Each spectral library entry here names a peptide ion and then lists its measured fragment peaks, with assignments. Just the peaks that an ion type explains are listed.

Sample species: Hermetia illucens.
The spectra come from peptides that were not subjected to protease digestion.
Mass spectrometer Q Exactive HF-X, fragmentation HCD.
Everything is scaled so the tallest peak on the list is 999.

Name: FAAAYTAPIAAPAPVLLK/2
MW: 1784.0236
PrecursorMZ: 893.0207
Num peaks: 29
136.076 315 imm(Y)
169.097 138 internal AP
183.149 148 internal PI-CO
191.118 92 a2
197.129 115 internal PV
211.144 115 internal PI
214.118 114 internal AAA
219.113 320 b2
282.181 130 internal API
290.150 578 b3
310.213 135 internal PVL
318.145 163 internal AYT-H2O
333.193 105 a4
336.156 83 internal AYT
353.218 137 internal APIA
361.187 273 b4
365.218 132 internal PAPV
478.304 138 internal PAPVL
521.307 92 internal PIAAPA
569.402 457 y5
591.388 129 internal PAPVLL
607.287 103 b6-H2O
678.327 85 b7-H2O
737.492 662 y7
808.530 221 y8
879.568 198 y9
1089.704 999 y11
1160.741 209 y12
1261.793 186 y13
Reliability: high, 99%

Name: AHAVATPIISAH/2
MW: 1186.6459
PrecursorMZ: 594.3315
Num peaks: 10
86.097 999 imm(L/I)
110.072 596 imm(H)
156.077 546 y1
181.108 161 a2
209.104 752 b2
227.115 124 y2
280.140 473 b3
314.148 126 y3
427.229 125 y4
637.364 127 y6
Reliability: high, 99%

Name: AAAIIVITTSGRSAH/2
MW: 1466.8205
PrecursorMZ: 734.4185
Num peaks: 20
110.072 470 imm(H)
115.087 90 a2
143.082 172 b2
156.077 412 y1
213.161 96 internal IV
214.118 909 b3
256.166 125 internal AAI
299.208 603 a4
327.203 999 b4
369.249 138 internal AAII
412.292 105 a5
440.287 448 b5
527.271 150 y5
539.356 270 b6
614.301 207 y6
715.348 349 y7
816.395 936 y8
929.481 956 y9
1028.549 861 y10
1141.627 523 y11
Reliability: high, 99%

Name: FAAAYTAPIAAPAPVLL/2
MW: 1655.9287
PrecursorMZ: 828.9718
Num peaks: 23
120.081 194 imm(F)
136.076 396 imm(Y)
219.113 301 b2
240.134 204 internal AAP
245.186 942 y2
266.150 180 internal PAP
268.165 152 internal APV
282.181 441 internal API
290.149 407 b3
310.213 615 internal PVL
353.217 505 internal APIA
361.187 303 b4
365.218 554 internal PAPV
441.307 999 y4
478.303 350 internal PAPVL
521.308 381 internal PIAAPA
607.284 184 b6-H2O
609.399 505 y6
625.300 149 b6
678.323 244 b7-H2O
680.436 167 y7
696.333 221 b7
1048.552 217 b11
Reliability: high, 99%